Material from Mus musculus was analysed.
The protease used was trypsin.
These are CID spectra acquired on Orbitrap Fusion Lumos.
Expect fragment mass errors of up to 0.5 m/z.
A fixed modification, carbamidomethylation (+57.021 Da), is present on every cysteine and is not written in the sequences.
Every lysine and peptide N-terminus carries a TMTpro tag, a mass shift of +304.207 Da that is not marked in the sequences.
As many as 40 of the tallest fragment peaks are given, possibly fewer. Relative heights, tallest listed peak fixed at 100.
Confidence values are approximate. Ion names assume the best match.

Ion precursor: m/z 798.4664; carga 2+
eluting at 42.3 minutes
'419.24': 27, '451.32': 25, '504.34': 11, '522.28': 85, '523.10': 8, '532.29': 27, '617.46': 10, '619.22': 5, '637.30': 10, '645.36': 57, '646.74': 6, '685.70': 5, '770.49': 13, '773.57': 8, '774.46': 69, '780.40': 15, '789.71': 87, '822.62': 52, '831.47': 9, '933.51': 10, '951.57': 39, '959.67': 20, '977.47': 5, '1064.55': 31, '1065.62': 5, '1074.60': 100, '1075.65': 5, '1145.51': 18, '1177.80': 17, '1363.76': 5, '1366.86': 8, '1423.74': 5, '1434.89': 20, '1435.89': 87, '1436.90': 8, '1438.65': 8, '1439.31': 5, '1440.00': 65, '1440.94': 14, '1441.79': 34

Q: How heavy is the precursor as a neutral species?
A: It comes to 1594.918 Da, via (m/z − 1.00728) × 2.

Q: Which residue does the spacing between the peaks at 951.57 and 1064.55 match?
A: That is a gap of 112.98, so it matches leucine or isoleucine (L/I) (residue mass 113.08).

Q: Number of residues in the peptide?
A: Its length is 9 residues.

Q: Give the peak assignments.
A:
419.24 → b1
451.32 → y1
504.34 → a2 or y2-H2O
522.28 → y2
523.10 → y2 iso1
532.29 → b2
617.46 → a3
619.22 → y3-H2O
637.30 → y3
645.36 → b3
774.46 → b4
789.71 → precursor-H2O 2+
822.62 → y5
831.47 → b5
933.51 → y6-H2O
951.57 → y6
959.67 → b6
1064.55 → y7
1065.62 → y7 iso1
1074.60 → b7
1075.65 → b7 iso1
1145.51 → b8
1177.80 → y8

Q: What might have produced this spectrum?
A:
- NLLEGQDAK: firm, 99%

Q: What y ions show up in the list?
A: y1, y2, y3, y5, y6, y7 and y8.